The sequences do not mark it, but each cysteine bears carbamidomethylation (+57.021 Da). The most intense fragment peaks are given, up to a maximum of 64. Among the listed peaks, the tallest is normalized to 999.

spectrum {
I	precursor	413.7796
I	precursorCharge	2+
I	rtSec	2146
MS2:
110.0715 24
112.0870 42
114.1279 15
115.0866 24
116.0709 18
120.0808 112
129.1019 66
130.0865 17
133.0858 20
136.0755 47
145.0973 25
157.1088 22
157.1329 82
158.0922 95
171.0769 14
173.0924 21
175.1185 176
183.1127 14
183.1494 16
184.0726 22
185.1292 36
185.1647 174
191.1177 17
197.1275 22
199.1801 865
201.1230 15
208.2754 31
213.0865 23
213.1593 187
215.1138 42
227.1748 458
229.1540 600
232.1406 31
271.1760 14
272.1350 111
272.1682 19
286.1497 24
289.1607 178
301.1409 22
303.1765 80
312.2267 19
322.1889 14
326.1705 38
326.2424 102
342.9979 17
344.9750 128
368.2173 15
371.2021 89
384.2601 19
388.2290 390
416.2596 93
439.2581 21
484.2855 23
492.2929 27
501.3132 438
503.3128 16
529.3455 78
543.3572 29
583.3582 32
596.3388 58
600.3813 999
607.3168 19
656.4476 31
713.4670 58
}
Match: LIVLVGGR [0.99]
Molecular formula: C38H71N11O9; Theoretical neutral mass: 825.5436 Da; Matched intensity: 69%; Backbone bonds with an ion: 7 of 7; Precursor neutral mass: 825.545 Da; Order not fixed by the main ion series: none
Peaks accounted for:
- R-NH3 immonium, 112.09
- y1-H2O, 157.11
- y1-NH3, 158.09
- y1, 175.12
- int. IV-CO, 185.16
- a2, 199.18
- int. IV, 213.16
- y2-NH3, 215.11
- b2, 227.17
- y2, 232.14
- y3-NH3, 272.14
- y3, 289.16
- int. VLV, 312.23
- b3, 326.24
- y4-NH3, 371.20
- y4, 388.23
- y5-NH3, 484.29
- y5, 501.31
- y6-NH3, 583.36
- y6, 600.38
- y7, 713.47

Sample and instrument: Digestion: trypsin. Instrument: Q Exactive; fragmentation: HCD.